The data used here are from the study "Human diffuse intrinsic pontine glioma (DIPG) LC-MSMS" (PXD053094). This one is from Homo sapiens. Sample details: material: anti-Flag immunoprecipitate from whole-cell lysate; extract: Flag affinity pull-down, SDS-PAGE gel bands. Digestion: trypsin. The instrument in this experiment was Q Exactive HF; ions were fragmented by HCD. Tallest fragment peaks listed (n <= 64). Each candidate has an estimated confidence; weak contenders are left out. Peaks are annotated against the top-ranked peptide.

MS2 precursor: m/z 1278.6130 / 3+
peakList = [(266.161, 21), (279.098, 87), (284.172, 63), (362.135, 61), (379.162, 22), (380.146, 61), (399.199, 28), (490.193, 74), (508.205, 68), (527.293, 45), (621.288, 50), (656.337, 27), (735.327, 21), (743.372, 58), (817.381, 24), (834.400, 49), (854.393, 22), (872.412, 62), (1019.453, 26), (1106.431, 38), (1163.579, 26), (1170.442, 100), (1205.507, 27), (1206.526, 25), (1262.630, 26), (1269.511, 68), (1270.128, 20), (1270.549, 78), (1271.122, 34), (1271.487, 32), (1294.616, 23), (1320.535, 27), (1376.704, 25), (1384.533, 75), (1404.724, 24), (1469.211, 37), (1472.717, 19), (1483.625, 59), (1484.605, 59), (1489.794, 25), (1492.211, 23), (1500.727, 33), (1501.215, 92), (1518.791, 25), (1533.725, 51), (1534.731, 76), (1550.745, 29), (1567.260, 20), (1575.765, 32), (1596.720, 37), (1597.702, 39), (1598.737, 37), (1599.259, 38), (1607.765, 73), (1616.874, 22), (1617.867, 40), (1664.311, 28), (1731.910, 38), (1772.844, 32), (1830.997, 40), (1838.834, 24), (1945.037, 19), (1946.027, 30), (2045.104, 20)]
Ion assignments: 284.172: y2 +HK, 399.199: y3 +D, 527.293: y4 +K, 656.337: y5 +E, 743.372: y6 +S, 872.412: y7 +E, 1019.453: y8 +M(+15.99), 1170.442: y9 +C(+47.98), 1269.511: y10 +V, 1384.533: y11 +D, 279.098: b2 +DY, 380.146: b3 +T, 508.205: b4 +Q, 621.288: b5 +I, 735.327: b6 +N, 834.400: b7 +V, 266.161: y2-18, 1205.507: y10-64, 1320.535: y11-64, 1598.737: y28-17(2+), 362.135: b3-18, 490.193: b4-18, 817.381: b7-17
Best hit: DYTQINVGNLELSANHNILQIVDVC(+47.98)M(+15.99)ESEKDHK, 0.90
PTMs: trioxidation on C25 and oxidation on M26; Molecular formula: C160H257N45O60S2; Monoisotopic mass: 3832.7884 Da; Precursor mass error: +7.5 ppm; Bonds covered: 16 of 32; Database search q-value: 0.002; Organism: Homo sapiens; Observed mass: 3832.817 Da; Order not shown by the fragments: D1-Y2, G8-V22, H32-K33